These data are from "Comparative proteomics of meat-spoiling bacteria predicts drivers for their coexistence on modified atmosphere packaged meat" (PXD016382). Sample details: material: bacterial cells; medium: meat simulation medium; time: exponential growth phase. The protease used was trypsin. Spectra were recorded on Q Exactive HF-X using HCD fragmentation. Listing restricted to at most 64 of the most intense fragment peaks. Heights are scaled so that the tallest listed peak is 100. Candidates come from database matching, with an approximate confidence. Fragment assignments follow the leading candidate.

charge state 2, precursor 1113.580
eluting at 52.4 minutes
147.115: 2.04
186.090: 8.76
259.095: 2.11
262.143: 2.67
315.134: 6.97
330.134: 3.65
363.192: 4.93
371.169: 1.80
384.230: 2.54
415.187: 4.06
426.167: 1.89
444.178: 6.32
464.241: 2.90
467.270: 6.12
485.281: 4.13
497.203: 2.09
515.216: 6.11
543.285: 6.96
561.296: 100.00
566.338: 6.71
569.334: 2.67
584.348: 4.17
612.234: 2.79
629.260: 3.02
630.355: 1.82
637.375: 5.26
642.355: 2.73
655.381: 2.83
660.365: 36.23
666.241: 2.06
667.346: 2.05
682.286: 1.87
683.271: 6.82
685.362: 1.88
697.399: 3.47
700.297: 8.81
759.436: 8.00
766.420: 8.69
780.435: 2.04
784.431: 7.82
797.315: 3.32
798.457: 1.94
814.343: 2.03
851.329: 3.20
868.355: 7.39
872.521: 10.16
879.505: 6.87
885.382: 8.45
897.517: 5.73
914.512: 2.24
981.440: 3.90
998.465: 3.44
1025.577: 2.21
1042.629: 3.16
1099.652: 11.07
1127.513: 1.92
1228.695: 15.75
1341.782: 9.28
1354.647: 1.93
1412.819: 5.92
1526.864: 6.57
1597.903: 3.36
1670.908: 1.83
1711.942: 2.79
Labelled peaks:
- y5, 561.296
- y6, 660.365
- y12, 1228.695
- y11, 1099.652
- y8, 872.521
- y13, 1341.782
- b7, 700.297
- b2, 186.090
- b9, 885.382
- y7, 759.436
- b9-NH3, 868.355
- b3, 315.134
- y5-H2O, 543.285
- b7-NH3, 683.271
- y15, 1526.864
- b4, 444.178
- b5, 515.216
- y14, 1412.819
- y3, 363.192
- internal PTTD, 415.187
- b10-NH3, 981.440
- internal AEE, 330.134
- b10, 998.465
- y16, 1597.903
- b8-NH3, 797.315
- y10, 1042.629
- b6, 629.260
- y4, 464.241
- b6-NH3, 612.234
- y17, 1711.942
- y6-H2O, 642.355
- y2, 262.143
- internal EE, 259.095
- b5-H2O, 497.203
- y1, 147.115
- b8, 814.343
- b14, 1354.647
- b11, 1127.513
- b4-H2O, 426.167
- b7-H2O, 682.286
- internal ANAN, 371.169
Interpretation: NAEEANANAIEGGILVVPTTDK (confident)
PTMs: none; Theoretical neutral mass: 2225.1176 Da; Intensity explained: 79%; Backbone bonds with an ion: 19 of 21; Taxon: Carnobacterium maltaromaticum; Neutral mass: 2225.145 Da